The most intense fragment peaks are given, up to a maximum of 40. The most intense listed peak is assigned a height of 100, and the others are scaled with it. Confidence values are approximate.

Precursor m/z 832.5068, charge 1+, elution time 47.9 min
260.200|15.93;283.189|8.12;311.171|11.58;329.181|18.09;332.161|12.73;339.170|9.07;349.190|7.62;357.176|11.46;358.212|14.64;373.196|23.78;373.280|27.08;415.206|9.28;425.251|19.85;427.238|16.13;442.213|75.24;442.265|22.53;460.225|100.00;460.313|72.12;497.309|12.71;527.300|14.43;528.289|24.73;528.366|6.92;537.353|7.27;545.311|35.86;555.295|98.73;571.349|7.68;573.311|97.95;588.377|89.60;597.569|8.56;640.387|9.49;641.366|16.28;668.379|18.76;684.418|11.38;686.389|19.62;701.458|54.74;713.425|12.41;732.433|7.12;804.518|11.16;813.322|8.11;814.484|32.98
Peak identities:
y2: 260.20
internal-LQS-H2O: 311.17
internal-LQS: 329.18
b3: 373.20
y3: 373.28
b4-H2O: 442.21
internal-LQSL: 442.27
b4: 460.23
y4: 460.31
a5: 545.31
b5-H2O: 555.30
y5-NH3: 571.35
b5: 573.31
y5: 588.38
b6-H2O: 668.38
y6-NH3: 684.42
b6: 686.39
y6: 701.46
p-H2O: 814.48
Best hit: MLQSLLK
Confidence in the match: 90%
Elemental formula: C37H69N9O10S
Calculated mass: 831.4888 Da
Matched intensity: 77%
Residues the ladder does not order: none

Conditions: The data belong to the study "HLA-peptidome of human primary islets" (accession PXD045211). Derived from Homo sapiens. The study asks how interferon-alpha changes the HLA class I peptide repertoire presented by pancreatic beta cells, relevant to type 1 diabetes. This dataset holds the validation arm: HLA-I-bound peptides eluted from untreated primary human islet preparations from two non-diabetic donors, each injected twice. Data were acquired on peptides that had not been treated with a protease. For these measurements the instrument was timsTOF SCP.